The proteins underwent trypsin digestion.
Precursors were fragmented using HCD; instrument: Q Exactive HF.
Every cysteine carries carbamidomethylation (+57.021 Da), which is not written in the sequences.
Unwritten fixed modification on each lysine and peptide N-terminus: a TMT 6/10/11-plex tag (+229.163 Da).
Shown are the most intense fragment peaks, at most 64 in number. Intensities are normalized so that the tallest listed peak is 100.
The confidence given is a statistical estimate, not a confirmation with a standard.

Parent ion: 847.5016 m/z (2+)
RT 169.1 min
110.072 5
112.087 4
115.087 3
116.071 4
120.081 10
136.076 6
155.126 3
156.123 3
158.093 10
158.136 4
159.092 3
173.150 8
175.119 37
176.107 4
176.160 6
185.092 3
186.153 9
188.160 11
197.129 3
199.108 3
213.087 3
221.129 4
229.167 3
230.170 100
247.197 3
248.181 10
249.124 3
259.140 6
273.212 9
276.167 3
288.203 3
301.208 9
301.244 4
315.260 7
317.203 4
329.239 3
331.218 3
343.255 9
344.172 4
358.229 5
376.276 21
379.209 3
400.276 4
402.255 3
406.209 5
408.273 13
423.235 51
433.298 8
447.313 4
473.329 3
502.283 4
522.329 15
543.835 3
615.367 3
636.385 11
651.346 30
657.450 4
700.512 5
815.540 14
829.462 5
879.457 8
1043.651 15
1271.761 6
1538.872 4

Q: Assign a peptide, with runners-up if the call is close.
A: {"LKDLDLDFTR": "99%"}

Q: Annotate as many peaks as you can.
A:
intact tag: 230.170
y3: 423.235
y1: 175.119
y5: 651.346
b5 2+: 522.329
b5: 1043.651
b3: 815.540
b7 2+: 636.385
imm F: 120.081
y1-NH3: 158.093
b1: 343.255
y7: 879.457
a1: 315.260
y2-NH3: 259.140
b7: 1271.761
b2: 700.512
y3-NH3: 406.209
int. FT-CO: 221.129
imm R-NH3: 112.087
int. FT: 249.124
y2: 276.167
Probably mixed in: AGGSLVDVGEPEDWSRPIAK, 3+, precursor 847.80. Ions: b2 358.229, y1 376.276, y2 447.313, b4 502.283, b5 615.367, y4 657.450, b7 829.462